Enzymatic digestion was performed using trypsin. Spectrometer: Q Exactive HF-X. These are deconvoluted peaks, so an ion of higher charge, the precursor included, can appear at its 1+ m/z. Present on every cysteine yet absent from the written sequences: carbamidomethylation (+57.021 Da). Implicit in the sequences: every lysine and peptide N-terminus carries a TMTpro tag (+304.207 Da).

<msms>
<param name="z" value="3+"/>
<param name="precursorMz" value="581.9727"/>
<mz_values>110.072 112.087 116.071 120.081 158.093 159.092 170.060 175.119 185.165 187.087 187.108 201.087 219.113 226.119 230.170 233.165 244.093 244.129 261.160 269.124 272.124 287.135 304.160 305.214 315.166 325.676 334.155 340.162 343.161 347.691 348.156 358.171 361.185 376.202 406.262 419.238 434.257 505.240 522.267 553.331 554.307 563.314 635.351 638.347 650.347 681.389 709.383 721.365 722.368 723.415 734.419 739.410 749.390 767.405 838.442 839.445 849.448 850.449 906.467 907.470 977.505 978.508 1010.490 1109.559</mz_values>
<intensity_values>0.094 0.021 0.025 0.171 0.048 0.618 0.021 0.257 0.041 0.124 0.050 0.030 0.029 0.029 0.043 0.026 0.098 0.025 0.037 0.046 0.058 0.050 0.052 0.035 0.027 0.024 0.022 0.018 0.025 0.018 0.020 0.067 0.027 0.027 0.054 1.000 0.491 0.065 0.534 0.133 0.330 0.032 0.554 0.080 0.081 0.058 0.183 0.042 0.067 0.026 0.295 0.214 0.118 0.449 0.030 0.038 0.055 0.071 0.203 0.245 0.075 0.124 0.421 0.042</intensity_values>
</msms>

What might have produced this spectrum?
EFWAGDVIFAER (99%)

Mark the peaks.
112.087 imm(R-17), 120.081 imm(F), 158.093 y1-17, 159.092 imm(W), 175.119 y1, 201.087 int AE, 219.113 int FA, 233.165 int IF-28, 244.093 int AGD, 261.160 int IF, 272.124 int GDV, 287.135 y2-17, 304.160 y2, 305.214 tag ion, 334.155 int FW, 343.161 int AGDV, 348.156 int FAE, 358.171 y3-17, 406.262 a1, 434.257 b1, 505.240 y4-17, 522.267 y4, 553.331 a2, 563.314 b2-18, 635.351 y5, 734.419 y6, 739.410 a3, 749.390 b3-18, 767.405 b3, 838.442 b4, 849.448 y7, 906.467 y8, 977.505 y9, 1010.490 b6, 1109.559 b7

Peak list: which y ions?
y1, y2, y4, y5, y6, y7, y8 and y9.